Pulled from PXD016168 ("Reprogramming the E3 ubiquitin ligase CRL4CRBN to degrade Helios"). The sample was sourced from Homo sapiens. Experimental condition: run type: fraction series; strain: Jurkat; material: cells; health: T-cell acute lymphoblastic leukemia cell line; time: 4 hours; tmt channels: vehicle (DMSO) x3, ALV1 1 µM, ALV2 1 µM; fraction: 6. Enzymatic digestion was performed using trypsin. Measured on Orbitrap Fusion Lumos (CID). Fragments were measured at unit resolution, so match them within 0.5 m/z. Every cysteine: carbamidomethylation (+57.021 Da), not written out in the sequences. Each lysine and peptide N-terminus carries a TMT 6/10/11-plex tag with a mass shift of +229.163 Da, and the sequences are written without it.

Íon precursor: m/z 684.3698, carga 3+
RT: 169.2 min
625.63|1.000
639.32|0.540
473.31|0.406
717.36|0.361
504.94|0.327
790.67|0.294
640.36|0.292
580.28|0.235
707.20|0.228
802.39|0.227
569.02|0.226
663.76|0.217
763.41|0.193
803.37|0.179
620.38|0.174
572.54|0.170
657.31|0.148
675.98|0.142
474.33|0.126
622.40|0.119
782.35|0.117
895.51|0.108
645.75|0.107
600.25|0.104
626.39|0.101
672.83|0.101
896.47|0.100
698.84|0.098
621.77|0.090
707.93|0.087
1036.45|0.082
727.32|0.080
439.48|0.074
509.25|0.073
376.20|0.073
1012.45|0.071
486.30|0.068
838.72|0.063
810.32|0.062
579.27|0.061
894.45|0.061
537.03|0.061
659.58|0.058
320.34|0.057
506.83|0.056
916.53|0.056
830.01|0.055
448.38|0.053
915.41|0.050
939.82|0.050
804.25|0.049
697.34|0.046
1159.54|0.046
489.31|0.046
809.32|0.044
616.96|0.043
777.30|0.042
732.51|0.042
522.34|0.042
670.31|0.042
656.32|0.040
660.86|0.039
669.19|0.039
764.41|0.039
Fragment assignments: 625.63 [b10++] | 639.32 [y7] | 473.31 [b3-H2O] | 504.94 [b8++] | 640.36 [y7 M+1] | 707.20 [b11++ or y14++] | 802.39 [y8] | 569.02 [b9++] | 620.38 [b4-H2O] | 474.33 [b3-H2O M+1] | 622.40 [y7-NH3] | 782.35 [b6] | 895.51 [b7] | 915.41 [y9] | 809.32 [y16++] | 522.34 [y10++]
Candidate sequences:
#1 M(+15.99)GGFGSIIQLYPGGGPVR [90%]
Modifications: oxidation on M1; Chemical formula: C90[13C]4H148N23[15N]O25S; Monoisotopic mass: 2050.0873 Da; Share of listed intensity explained: 47%; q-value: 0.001; Source protein: tRNA (adenine(58)-N(1))-methyltransferase non-catalytic subunit TRM6 (TRMT6, Q9UJA5); Residues: 221-238